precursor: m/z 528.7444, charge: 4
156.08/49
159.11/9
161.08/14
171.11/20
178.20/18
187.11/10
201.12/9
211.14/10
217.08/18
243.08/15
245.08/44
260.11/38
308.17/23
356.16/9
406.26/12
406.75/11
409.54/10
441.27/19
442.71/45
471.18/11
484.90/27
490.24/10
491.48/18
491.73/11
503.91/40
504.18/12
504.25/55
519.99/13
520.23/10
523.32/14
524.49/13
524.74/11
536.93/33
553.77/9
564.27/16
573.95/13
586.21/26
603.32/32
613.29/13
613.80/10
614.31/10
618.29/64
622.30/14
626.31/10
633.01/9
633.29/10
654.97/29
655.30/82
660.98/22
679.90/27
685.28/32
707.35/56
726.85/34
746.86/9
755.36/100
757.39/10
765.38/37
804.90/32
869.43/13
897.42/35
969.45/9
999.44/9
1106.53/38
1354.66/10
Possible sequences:
1. MQDEVGPEVKDAKVDDAEH: 0.99
Chemical formula: C87H138N24O35S; Calculated monoisotopic mass: 2110.9477 Da; Precursor error: +0.4 ppm; Intensity explained: 54%; Bond coverage: 15 of 18; Taxon: Physcomitrium patens; Stretches of unproven order: P7-E8, A12-K13, A17-E18
Fragment ions: 755.36 [y14(2+)]; 618.29 [y17(3+)]; 504.25 [y14(3+) M+1]; 156.08 [y1]; 442.71 [y8(2+)]; 245.08 [internal DE]; 503.91 [y14(3+)]; 260.11 [b2]; 726.85 [y13(2+)]; 536.93 [y15(3+)]; 804.90 [y15(2+)]; 685.28 [y6]; 484.90 [y13(3+)]; 586.21 [y5]; 660.98 [y18(3+)]; 217.08 [internal DE-28]; 564.27 [y10(2+)]; 243.08 [b2-17]; 524.49 [prec-17(4+)]; 869.43 [y16(2+)]; 504.18 [b4]; 471.18 [y4]; 524.74 [prec-17(4+) M+1]; 614.31 [y11(2+) M+1]; 409.54 [y11(3+)]; 613.80 [y11(2+)]; 356.16 [y3]; 999.44 [y9]

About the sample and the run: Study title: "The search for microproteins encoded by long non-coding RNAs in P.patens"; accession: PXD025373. The specimen is from Physcomitrium patens. Sample conditions: material: gametophore; extract: endogenous peptides. The samples were not digested with a protease. For these measurements the instrument was Q Exactive HF and fragmentation was done by HCD.